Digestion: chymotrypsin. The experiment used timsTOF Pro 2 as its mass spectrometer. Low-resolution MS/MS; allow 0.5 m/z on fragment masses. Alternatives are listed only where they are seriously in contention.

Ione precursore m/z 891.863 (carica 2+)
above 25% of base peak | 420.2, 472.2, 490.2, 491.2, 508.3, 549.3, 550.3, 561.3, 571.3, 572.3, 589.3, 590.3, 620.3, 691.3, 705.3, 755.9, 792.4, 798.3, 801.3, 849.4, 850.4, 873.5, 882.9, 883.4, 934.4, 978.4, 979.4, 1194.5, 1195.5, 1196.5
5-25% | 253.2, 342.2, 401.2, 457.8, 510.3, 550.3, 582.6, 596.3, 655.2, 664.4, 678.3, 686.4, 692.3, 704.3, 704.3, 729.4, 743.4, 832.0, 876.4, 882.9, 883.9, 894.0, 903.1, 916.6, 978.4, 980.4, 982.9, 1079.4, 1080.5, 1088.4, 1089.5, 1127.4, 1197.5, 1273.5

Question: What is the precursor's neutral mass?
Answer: It comes to 1781.711 Da, via (m/z − 1.00728) × 2.

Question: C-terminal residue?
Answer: Y, that is, tyrosine.

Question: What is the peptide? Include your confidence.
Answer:
- TSDDAVDTEGTAAETHY	99%

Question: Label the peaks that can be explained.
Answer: {"b4-H2O": 401.2, "y3": 420.2, "b5-H2O": 472.2, "b5": 490.2, "b5 iso1": 491.2, "y4": 549.3, "a6": 561.3, "b6-H2O": 571.3, "b6": 589.3, "b6 iso1": 590.3, "y5": 620.3, "y6": 691.3, "y6 iso1": 692.3, "b7": 704.3, "y7": 792.4, "b16^2": 801.3, "y8": 849.4, "y8 iso1": 850.4, "parent-H2O^2": 882.9, "b9": 934.4, "y9": 978.4, "y10": 1079.4, "y10 iso1": 1080.5, "y11": 1194.5, "y11 iso1": 1195.5}

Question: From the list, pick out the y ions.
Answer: y3, y4, y5, y6, y7, y8, y9, y10 and y11.

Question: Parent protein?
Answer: Upstream stimulatory factor 1 (USF1, P22415), residues 100 to 116.